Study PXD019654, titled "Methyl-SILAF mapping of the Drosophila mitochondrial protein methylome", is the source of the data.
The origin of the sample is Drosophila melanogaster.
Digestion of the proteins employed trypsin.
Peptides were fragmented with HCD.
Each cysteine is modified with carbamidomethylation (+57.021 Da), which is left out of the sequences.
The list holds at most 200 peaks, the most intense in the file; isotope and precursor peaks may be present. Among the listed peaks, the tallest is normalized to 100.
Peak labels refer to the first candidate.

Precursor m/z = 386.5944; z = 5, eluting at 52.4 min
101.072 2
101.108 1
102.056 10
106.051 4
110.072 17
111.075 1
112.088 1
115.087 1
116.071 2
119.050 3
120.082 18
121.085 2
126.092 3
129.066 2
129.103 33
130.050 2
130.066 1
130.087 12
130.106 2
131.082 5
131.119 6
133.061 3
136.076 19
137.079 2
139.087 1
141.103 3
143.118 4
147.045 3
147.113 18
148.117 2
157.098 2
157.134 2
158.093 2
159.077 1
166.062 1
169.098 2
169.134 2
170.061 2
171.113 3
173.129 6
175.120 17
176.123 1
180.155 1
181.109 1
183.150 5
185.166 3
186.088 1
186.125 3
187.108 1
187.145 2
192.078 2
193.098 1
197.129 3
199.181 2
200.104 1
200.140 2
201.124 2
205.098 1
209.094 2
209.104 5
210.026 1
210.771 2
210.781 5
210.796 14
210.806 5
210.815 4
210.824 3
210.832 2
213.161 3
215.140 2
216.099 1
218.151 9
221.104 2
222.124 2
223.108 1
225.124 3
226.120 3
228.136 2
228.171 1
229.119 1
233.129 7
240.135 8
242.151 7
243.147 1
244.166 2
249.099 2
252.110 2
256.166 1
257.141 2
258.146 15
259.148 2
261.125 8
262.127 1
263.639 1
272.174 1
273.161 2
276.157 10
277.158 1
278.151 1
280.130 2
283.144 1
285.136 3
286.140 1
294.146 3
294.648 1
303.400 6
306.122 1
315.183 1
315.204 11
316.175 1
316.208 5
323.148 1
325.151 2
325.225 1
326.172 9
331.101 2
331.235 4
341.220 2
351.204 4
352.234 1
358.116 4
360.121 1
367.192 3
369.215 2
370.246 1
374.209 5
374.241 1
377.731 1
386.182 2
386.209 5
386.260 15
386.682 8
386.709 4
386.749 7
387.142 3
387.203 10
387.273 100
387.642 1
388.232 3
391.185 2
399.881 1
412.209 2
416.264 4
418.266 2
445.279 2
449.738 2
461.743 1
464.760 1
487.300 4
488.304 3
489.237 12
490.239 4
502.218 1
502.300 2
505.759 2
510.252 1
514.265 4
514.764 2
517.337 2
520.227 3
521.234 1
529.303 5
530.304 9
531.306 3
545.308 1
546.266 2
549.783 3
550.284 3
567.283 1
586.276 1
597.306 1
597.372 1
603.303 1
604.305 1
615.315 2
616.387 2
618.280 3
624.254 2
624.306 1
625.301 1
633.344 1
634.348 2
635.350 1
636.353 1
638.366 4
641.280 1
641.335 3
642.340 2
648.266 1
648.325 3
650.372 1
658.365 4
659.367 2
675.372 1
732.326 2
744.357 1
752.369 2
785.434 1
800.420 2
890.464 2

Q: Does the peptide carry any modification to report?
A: No, none to report.

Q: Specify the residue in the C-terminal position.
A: Lysine, symbol K.

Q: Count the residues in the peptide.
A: Length: 16 residues.

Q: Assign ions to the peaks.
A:
y1 147.113
y2 276.157
y3 391.185
y4 520.227
y5 648.325
y7 890.464
y8(2+) 514.265
y9(2+) 549.783
y10(3+) 399.881
b2 261.125
b3 374.209
b4 489.237
b5 618.280
b6 732.326
y1-18 129.103
y1-17 130.087
y2-18 258.146
y4-18 502.218
a2 233.129
int(AHN) 323.148
int(PLD) 326.172
immonium K 101.108
immonium E 102.056
immonium H 110.072
immonium Y 136.076
immonium H+i 111.075
immonium Y+i 137.079
y1+i 148.117
y2-18+i 259.148
b2+i 262.127
y2+i 277.158
b4+i 490.239
y8(2+)+i 514.764
y4+i 521.234
y9(2+)+i 550.284

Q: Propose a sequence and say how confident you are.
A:
1) YPLDENVAHNKKEDEK [0.99]